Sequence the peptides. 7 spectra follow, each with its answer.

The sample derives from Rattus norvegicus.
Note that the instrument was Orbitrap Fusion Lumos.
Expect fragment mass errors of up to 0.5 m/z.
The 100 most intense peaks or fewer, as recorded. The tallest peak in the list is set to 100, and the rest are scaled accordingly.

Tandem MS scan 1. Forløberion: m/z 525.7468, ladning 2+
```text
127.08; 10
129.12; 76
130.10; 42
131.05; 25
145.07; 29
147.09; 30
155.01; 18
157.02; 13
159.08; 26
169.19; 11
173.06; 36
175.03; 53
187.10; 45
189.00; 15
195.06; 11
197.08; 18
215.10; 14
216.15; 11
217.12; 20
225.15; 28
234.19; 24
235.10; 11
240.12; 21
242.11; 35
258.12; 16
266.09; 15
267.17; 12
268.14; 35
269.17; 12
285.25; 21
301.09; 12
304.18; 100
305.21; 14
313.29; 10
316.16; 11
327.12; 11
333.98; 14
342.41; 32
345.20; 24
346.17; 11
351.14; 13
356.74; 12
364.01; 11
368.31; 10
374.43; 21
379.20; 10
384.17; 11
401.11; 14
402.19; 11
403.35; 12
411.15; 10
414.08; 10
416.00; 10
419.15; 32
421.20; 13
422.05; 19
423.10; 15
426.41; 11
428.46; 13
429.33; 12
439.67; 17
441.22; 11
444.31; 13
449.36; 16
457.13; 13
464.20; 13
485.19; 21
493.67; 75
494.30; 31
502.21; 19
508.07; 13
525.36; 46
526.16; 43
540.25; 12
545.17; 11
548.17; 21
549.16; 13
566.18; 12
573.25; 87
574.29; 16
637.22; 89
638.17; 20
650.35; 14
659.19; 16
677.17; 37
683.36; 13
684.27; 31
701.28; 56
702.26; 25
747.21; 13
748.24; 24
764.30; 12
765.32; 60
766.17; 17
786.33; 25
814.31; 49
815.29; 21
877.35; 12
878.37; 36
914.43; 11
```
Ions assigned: 145.07 = a2, 155.01 = b2-H2O, 173.06 = b2, 175.03 = y1, 258.12 = a3, 268.14 = b3-H2O, 304.18 = y2, 401.11 = y3-H2O, 419.15 = y3, 485.19 = b5, 548.17 = y4-H2O, 566.18 = y4, 637.22 = y5, 638.17 = y5+i, 748.24 = y6-NH3, 765.32 = y6, 766.17 = y6+i, 878.37 = y7
Best candidate: ATLQAM[Oxidation]DER
P(correct): 0.99
Calculated monoisotopic mass: 1049.4812 Da
Error: -2.0 ppm
Protein: Kynurenine--oxoglutarate transaminase 1 (Kyat1, Q08415)
Position in protein: 406-414
Neutral mass: 1049.479 Da

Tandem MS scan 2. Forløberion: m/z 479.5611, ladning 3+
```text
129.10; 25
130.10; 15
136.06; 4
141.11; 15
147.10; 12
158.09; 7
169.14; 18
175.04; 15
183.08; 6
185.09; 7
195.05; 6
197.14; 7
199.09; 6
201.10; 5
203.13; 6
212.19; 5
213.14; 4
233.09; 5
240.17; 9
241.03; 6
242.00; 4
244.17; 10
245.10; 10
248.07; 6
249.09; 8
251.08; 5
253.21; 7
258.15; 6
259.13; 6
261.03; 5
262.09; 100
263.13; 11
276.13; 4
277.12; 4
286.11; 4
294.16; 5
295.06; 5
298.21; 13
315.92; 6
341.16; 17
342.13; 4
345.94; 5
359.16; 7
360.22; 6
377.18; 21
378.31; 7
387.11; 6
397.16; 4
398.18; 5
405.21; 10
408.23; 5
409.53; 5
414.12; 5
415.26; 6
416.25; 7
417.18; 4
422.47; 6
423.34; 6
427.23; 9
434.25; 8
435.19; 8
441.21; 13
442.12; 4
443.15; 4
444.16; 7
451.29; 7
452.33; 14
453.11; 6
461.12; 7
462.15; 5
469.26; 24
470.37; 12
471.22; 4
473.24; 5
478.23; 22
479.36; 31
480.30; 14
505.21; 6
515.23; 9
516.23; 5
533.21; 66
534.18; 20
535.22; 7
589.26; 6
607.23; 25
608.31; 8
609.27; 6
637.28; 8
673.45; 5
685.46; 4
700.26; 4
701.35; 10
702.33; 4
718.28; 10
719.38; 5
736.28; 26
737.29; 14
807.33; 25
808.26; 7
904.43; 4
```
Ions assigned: 158.09 = y1-NH3, 175.04 = y1, 244.17 = y2-H2O, 245.10 = y2-NH3, 248.07 = a2, 262.09 = y2, 276.13 = b2, 377.18 = y3 or b3, 434.25 = b4, 515.23 = b5-H2O, 533.21 = b5, 534.18 = b5+i, 589.26 = y5-H2O, 607.23 = y5, 608.31 = y5+i, 701.35 = b7, 702.33 = b7+i, 718.28 = y6-H2O, 719.38 = y6-H2O+i, 736.28 = y6, 737.29 = y6+i, 807.33 = y7, 808.26 = y7+i, 904.43 = y8
Best candidate: KM[Oxidation]TGVPAEETDSR
P(correct): 0.99
Calculated monoisotopic mass: 1435.6613 Da
Error: +0.1 ppm
Protein: Oxidation resistance protein 1 (Oxr1, Q4V8B0)
Position in protein: 296-308
Neutral mass: 1435.661 Da

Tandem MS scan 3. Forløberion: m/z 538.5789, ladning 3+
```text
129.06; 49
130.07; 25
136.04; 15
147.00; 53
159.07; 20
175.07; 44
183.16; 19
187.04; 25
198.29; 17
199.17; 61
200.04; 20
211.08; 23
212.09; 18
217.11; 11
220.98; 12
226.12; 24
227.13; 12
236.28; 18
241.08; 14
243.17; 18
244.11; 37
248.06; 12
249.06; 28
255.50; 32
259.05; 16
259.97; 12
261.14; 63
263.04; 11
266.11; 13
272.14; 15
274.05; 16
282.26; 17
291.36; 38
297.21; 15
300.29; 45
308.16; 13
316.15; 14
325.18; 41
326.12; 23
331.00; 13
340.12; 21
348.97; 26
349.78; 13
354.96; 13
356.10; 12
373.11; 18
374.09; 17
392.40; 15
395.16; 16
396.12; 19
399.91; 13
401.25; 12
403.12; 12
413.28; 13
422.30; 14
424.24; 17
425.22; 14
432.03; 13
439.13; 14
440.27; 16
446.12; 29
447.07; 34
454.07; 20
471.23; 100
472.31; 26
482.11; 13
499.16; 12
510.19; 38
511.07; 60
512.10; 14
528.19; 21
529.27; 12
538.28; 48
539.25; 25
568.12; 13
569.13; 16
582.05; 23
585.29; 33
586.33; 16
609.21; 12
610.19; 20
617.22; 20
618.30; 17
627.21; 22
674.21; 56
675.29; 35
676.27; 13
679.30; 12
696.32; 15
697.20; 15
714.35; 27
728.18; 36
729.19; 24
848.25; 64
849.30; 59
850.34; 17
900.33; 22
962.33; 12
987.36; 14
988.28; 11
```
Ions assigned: 129.06 = y1-H2O, 147.00 = y1, 244.11 = y2-NH3, 248.06 = b2-H2O, 249.06 = b2-NH3, 261.14 = y2, 266.11 = b2, 395.16 = b3-H2O, 396.12 = b3-NH3, 422.30 = y7(2+), 471.23 = y4, 472.31 = y4+i, 510.19 = b4-H2O, 528.19 = b4, 585.29 = y5, 586.33 = y5+i, 609.21 = b5-H2O, 610.19 = b5-NH3, 627.21 = b5, 696.32 = y6-H2O or b6-H2O, 714.35 = y6, 900.33 = b8 or y8, 987.36 = y9
Best candidate: QHM[Oxidation]DVSGEENPLNK
P(correct): 0.99
Calculated monoisotopic mass: 1612.7151 Da
Error: -0.2 ppm
Protein: Aminopeptidase B (Rnpep, O09175)
Position in protein: 381-394
Neutral mass: 1612.715 Da

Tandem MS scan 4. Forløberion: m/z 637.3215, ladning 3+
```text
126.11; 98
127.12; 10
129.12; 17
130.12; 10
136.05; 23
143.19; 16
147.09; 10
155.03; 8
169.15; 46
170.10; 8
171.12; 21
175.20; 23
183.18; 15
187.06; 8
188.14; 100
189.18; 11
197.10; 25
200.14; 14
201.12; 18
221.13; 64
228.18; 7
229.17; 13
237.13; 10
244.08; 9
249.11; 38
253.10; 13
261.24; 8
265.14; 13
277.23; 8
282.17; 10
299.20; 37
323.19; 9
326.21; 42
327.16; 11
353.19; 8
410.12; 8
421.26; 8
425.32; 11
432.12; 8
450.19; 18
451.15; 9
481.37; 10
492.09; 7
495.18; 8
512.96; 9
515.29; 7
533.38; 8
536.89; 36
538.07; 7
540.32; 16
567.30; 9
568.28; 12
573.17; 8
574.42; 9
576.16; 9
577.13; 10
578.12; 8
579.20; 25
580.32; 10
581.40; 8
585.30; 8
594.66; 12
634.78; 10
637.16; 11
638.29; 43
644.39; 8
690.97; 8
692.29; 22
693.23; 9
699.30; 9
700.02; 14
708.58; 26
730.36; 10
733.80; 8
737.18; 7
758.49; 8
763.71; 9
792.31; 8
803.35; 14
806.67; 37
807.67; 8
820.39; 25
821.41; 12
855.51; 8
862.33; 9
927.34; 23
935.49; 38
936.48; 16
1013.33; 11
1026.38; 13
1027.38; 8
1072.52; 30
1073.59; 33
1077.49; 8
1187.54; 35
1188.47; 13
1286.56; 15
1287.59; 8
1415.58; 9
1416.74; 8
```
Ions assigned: 143.19 = a1, 175.20 = y1, 282.17 = b2-NH3, 299.20 = b2, 326.21 = b8(3+), 450.19 = y3, 495.18 = b4, 536.89 = y8(2+), 579.20 = y4, 580.32 = y4+i, 585.30 = y9-H2O(2+), 692.29 = y5, 693.23 = y5+i, 708.58 = y11(2+), 806.67 = y13(2+), 820.39 = y6, 821.41 = y6+i, 935.49 = y7, 936.48 = y7+i, 1072.52 = y8, 1187.54 = y9, 1188.47 = y9+i, 1286.56 = y10, 1287.59 = y10+i, 1415.58 = y11, 1416.74 = y11+i
Best candidate: K[Acetyl]QPVEVDHDQLEQFR
P(correct): 0.95
Calculated monoisotopic mass: 1908.9330 Da
Error: +5.1 ppm
Protein: Carbonic anhydrase 5B, mitochondrial (Ca5b, Q66HG6)
Position in protein: 249-263
Neutral mass: 1908.943 Da

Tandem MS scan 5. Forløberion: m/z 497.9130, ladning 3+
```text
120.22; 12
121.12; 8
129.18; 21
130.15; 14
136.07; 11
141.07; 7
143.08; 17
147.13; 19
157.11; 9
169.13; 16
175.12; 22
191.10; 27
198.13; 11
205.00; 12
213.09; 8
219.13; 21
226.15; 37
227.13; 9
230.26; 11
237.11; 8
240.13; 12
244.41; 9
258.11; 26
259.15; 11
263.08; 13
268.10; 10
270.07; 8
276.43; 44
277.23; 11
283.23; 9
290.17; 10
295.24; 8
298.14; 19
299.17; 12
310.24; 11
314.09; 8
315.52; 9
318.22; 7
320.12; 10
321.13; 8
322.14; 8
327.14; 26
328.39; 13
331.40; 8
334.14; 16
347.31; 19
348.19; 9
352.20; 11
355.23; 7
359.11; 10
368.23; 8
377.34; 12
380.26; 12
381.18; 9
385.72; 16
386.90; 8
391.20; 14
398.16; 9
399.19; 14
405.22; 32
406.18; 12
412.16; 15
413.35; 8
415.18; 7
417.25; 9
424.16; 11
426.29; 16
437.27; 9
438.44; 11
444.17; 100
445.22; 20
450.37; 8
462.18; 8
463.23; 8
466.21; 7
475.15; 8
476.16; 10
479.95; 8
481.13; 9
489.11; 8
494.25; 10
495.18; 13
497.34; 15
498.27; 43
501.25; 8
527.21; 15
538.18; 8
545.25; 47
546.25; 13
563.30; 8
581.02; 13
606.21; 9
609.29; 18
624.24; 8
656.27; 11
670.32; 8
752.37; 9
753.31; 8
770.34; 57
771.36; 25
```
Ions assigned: 147.13 = y1, 191.10 = a2, 219.13 = b2, 276.43 = y2, 290.17 = b3, 347.31 = y3, 385.72 = y7(2+), 405.22 = b4, 406.18 = b4+i, 444.17 = y4, 445.22 = y4+i, 545.25 = y5, 546.25 = y5+i, 609.29 = b6, 770.34 = y7, 771.36 = y7+i
Best candidate: FAADM[Oxidation]GIPQTPAEK
P(correct): 0.99
Calculated monoisotopic mass: 1490.7075 Da
Error: +6.5 ppm
Protein: Isoaspartyl peptidase/L-asparaginase (Asrgl1, Q8VI04)
Position in protein: 148-161
Neutral mass: 1490.717 Da

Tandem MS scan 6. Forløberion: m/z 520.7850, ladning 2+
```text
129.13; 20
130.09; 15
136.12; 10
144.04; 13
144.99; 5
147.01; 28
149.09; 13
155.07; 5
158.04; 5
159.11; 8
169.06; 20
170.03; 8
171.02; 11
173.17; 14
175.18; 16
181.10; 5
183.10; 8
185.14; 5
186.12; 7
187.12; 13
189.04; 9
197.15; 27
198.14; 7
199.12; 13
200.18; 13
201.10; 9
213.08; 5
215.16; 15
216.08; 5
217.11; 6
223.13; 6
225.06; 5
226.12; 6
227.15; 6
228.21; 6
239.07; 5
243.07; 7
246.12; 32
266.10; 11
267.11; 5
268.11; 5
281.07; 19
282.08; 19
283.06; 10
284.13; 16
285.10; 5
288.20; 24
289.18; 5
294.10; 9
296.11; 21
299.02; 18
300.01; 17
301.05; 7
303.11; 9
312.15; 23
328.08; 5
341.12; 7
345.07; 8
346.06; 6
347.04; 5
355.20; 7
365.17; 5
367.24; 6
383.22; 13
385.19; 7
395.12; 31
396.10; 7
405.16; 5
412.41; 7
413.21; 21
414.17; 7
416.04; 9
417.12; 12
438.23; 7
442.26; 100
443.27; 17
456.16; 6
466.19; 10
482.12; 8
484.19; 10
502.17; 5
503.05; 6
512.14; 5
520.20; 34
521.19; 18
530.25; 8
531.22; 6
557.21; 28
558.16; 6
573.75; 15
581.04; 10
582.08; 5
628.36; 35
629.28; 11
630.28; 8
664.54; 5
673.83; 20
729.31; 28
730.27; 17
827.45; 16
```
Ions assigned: 147.01 = y1, 171.02 = a2, 181.10 = b2-H2O, 199.12 = b2, 228.21 = y2-H2O, 246.12 = y2, 284.13 = a3, 294.10 = b3-H2O, 312.15 = b3, 385.19 = a4, 395.12 = b4-H2O, 413.21 = b4, 414.17 = b4+i, 442.26 = y4, 443.27 = y4+i, 466.19 = b5-H2O, 484.19 = b5, 557.21 = y5, 558.16 = y5+i, 628.36 = y6, 629.28 = y6+i, 729.31 = y7, 730.27 = y7+i
Best candidate: [Ammonia-loss]-QSLTADPVVK
P(correct): 0.99
Calculated monoisotopic mass: 1039.5550 Da
Error: +0.5 ppm
Protein: Heat shock 70 kDa protein 4 (Hspa4, O88600)
Position in protein: 755-764
Neutral mass: 1039.555 Da

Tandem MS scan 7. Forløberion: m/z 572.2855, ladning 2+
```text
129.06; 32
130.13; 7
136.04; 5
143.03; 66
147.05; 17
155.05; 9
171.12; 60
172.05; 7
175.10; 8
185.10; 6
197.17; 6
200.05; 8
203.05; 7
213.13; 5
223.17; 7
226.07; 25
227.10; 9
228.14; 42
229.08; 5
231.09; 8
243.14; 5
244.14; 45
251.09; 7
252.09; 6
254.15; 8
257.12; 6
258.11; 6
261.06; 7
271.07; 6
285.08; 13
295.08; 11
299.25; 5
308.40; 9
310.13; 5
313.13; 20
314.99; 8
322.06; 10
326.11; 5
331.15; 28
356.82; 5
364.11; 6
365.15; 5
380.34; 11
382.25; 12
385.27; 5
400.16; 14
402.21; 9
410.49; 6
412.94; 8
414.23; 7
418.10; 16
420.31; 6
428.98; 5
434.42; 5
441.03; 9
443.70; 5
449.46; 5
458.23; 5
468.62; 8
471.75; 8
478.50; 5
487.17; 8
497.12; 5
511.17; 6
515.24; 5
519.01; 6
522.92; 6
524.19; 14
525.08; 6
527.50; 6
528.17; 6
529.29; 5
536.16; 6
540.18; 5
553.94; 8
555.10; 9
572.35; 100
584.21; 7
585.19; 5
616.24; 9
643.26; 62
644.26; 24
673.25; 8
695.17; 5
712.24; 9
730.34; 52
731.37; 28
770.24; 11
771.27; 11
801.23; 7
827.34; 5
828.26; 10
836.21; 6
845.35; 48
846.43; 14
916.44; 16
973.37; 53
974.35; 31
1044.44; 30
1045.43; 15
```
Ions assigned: 129.06 = y1-H2O, 143.03 = a2, 147.05 = y1, 171.12 = b2, 200.05 = a3, 228.14 = b3, 257.12 = a4, 285.08 = b4, 299.25 = y2-H2O, 511.17 = b6-NH3, 522.92 = y9(2+), 528.17 = b6, 616.24 = y4, 730.34 = y5, 731.37 = y5+i, 827.34 = b8, 916.44 = y7, 973.37 = y8, 974.35 = y8+i, 1044.44 = y9, 1045.43 = y9+i
Best candidate: [Acetyl]-GAGGENEK[Acetyl]K[Acetyl]K
P(correct): 0.99
Calculated monoisotopic mass: 1142.5568 Da
Error: -0.3 ppm
Protein: Hypoxia-inducible factor 1-alpha (Hif1a, O35800)
Position in protein: 3-12
Neutral mass: 1142.556 Da